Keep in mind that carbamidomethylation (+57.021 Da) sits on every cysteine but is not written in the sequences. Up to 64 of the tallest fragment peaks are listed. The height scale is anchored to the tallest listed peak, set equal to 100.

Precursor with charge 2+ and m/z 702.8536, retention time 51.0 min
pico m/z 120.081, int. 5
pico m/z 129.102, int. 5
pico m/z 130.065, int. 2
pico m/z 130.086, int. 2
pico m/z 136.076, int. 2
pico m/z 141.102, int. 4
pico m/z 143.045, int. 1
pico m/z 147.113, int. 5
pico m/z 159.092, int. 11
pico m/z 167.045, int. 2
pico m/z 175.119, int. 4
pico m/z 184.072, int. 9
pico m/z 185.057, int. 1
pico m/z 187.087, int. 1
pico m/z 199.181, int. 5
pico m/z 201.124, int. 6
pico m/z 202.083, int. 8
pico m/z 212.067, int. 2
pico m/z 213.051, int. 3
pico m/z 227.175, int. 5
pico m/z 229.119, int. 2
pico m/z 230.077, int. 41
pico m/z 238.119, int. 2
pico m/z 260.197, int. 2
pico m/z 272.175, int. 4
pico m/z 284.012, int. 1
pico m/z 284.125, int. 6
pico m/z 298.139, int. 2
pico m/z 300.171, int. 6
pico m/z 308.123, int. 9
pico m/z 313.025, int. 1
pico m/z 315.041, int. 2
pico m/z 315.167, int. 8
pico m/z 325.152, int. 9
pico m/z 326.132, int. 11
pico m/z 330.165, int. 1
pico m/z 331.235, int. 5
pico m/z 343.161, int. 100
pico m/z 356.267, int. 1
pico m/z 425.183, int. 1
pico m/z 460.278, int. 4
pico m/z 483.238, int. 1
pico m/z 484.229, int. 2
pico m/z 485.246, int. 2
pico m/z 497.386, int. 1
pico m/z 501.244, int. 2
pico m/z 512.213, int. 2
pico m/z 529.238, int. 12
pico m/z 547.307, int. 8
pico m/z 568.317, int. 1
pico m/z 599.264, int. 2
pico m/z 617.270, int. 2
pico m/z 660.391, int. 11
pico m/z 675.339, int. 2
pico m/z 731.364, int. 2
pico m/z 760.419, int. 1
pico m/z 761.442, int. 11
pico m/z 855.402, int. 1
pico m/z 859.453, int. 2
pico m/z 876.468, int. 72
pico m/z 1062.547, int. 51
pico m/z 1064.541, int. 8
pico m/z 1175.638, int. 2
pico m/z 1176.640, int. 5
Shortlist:
1) NDLWN(deam)TLSEALK | very high
Mods: deamidation on N5; Theoretical neutral mass: 1403.6933 Da; From protein: Thyrotropin-releasing hormone-degrading ectoenzyme (TRHDE, Q9UKU6); Species: Homo sapiens; Residues whose order the peaks leave open: N1-D2
Assigned peaks: 129.102 [y1-H2O] | 130.086 [y1-NH3] | 147.113 [y1] | 159.092 [imm. W] | 201.124 [internal-LS] | 202.083 [a2] | 212.067 [b2-H2O] | 213.051 [b2-NH3] | 229.119 [internal-DL] | 230.077 [b2] | 260.197 [y2] | 272.175 [internal-LW-CO] | 300.171 [internal-LW] | 315.167 [a3] | 325.152 [b3-H2O] | 326.132 [b3-NH3] | 330.165 [internal-N(deam)TL] | 331.235 [y3] | 343.161 [b3] | 460.278 [y4] | 501.244 [a4] | 512.213 [b4-NH3] | 529.238 [b4] | 547.307 [y5] | 660.391 [y6] | 761.442 [y7] | 876.468 [y8] | 1062.547 [y9] | 1175.638 [y10]

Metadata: Sampled organism(s): Homo sapiens. Protease: trypsin. The method of fragmentation was HCD.